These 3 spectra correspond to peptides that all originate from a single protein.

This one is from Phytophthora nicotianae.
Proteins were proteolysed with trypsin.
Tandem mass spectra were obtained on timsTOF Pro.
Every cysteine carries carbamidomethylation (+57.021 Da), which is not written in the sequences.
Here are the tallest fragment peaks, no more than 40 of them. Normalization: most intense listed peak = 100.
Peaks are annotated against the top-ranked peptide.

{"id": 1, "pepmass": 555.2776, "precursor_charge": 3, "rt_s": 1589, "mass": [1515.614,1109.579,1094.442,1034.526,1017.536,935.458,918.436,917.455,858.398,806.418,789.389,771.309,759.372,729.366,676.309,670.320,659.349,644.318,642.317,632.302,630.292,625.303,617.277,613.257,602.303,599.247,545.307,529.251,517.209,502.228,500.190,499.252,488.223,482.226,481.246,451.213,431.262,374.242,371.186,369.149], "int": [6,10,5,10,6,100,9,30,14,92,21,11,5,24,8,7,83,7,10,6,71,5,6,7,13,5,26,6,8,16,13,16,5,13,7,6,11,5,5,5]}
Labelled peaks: 935.458: y8; 806.418: y7; 659.349: y6; 630.292: b6; 917.455: y8-H2O; 545.307: y5; 729.366: b7; 789.389: y7-NH3; 499.252: b5; 858.398: b8; 482.226: b5-NH3; 431.262: y4; 642.317: y6-NH3; 1034.526: y9; 918.436: y8-NH3; 481.246: b5-H2O; 613.257: b6-NH3; 451.213: y12+++; 374.242: y3
Shortlist:
* IQAGEMVEFNNGNIK, 99%

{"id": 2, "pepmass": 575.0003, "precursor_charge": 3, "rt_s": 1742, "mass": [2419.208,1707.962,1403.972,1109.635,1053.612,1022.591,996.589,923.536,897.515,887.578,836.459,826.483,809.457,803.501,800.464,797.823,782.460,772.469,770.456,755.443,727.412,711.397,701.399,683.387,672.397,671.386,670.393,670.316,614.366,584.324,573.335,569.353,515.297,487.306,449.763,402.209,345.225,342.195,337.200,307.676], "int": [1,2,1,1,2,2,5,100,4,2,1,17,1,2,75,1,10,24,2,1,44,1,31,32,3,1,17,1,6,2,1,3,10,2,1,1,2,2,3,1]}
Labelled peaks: 923.536: y9; 800.464: b8; 727.412: y7; 683.387: b7-H2O; 701.399: b7; 772.469: a8; 826.483: y8; 670.393: y6; 782.460: b8-H2O; 515.297: b5; 614.366: b6; 996.589: b10; 897.515: b9; 342.195: b7-H2O++; 1053.612: b11; 345.225: y3; 1022.591: y10; 573.335: y5; 402.209: b4; 809.457: y8-NH3; 1109.635: y11
Shortlist:
* RTGSIVSVPVGPEVLGR, 99%

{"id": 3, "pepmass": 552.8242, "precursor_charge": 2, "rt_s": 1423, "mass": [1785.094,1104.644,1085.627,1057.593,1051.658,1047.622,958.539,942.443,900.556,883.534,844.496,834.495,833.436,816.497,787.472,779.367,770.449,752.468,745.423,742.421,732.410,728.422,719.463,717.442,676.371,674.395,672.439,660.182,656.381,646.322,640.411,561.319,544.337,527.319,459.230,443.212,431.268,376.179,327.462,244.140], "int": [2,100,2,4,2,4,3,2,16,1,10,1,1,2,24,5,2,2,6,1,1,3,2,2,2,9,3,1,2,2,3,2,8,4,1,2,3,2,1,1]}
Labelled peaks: 1104.644: precursor; 787.472: y7; 900.556: y8; 844.496: b8; 674.395: b6; 544.337: y5; 745.423: b7; 527.319: y5-NH3; 1047.622: y9; 431.268: y4; 672.439: y6; 958.539: b9; 770.449: y7-NH3; 656.381: b6-H2O; 816.497: a8; 883.534: y8-NH3
Shortlist:
* GFLDKIAVNK, 99%

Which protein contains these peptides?
ATP synthase subunit alpha (atp1, A0A222AK68).

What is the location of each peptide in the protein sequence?
IQAGEMVEFNNGNIK (44-58), RTGSIVSVPVGPEVLGR (88-104), GFLDKIAVNK (449-458).

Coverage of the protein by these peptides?
The protein has 509 residues and they cover 42 of them (8%).